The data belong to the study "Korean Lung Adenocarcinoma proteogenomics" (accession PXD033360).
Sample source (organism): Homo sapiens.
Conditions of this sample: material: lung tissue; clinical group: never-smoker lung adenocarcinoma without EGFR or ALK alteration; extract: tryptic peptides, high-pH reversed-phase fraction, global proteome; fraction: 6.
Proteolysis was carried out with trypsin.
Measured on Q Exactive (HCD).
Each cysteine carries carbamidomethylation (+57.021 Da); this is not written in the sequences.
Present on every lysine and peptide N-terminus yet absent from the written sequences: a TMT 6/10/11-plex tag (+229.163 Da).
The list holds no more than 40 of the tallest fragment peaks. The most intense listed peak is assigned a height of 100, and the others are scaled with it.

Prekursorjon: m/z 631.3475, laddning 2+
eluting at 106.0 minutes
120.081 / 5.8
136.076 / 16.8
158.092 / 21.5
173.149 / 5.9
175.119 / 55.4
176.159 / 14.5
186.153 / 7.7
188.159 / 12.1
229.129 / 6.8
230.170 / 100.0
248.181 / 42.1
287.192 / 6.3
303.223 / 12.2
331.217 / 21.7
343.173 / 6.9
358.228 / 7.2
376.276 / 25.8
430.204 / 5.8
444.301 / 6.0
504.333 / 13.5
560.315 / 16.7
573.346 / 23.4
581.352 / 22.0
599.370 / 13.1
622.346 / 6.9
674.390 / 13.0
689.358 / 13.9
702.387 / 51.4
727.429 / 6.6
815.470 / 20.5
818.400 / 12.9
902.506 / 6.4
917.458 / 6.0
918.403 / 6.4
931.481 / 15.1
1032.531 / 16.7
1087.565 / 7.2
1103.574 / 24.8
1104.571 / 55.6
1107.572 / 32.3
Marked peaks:
y_1 +R	175.119
y_5	560.315
y_6 +E	689.358
y_7 +E	818.400
y_8 +I	931.481
b_1 +T	331.217
b_2 +I	444.301
b_3 +E	573.346
b_4 +E	702.387
b_5 +L	815.470
b_6 +S	902.506
y_1-17	158.092
y_2-17	229.129
y_3-17	343.173
y_4-17	430.204
a_1	303.223
a_4	674.390
parent-18^2+	622.346
intact tag	230.170
What it could be:
* TIEELSNAR 90%
Modifications: only the fixed ones
Molecular formula: C50[13C]4H93N14[15N]O19
Mass error: -5.7 ppm
Cleavages seen: 7 of 8
Species: Homo sapiens
Residues whose order the peaks leave open: N7-A8